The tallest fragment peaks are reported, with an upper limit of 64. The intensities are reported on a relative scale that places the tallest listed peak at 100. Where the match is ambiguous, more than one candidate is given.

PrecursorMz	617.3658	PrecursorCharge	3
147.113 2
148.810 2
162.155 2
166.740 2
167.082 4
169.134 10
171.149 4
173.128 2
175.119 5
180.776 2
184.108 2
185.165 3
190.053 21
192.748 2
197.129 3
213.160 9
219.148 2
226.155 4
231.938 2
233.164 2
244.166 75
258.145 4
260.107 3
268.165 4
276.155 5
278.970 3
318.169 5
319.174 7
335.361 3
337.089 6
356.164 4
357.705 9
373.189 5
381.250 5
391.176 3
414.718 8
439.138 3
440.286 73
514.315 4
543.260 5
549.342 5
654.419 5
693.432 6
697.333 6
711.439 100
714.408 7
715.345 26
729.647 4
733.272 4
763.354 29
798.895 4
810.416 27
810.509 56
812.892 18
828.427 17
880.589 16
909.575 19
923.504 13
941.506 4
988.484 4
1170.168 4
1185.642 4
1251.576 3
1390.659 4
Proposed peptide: QMLSTPGIIVVGTIPVPK - confident, 99%
Modified residues: none; Matched intensity: 70%; Protein match: Cancer-related nucleoside-triphosphatase homolog (Ntpcr, Q9CQA9); Protein positions: 131-148; Taxon: Mus musculus
Assigned peaks: y1 (147.113) | y2 (244.166) | y4 (440.286) | y6 (654.419) | y7 (711.439) | y8 (810.509) | y9 (909.575) | b2 (260.107) | b3 (373.189) | b7 (715.345) | b8 (828.427) | b9 (941.506) | y2-H2O (226.155) | y7-H2O (693.432) | b3-NH3 (356.164) | b5-H2O (543.260) | b7-H2O (697.333) | b8-H2O (810.416) | b9-H2O (923.504) | internal-PV-CO (169.134) | internal-IV-CO (185.165) | internal-PV (197.129) | internal-IV (213.160) | internal-VGT (258.145) | internal-PGI (268.165) | internal-PGII (381.250)

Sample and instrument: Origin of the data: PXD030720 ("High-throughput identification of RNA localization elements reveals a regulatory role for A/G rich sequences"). This sample is of Mus musculus origin. Conditions of this sample: material: RNA pull-down eluate from differentiated neuronal cell lysate; extract: desthiobiotinylated RNA affinity purification. Proteins were proteolysed with trypsin. Acquired on Q Exactive HF. The software merged each recognised isotope cluster into one peak at charge 1.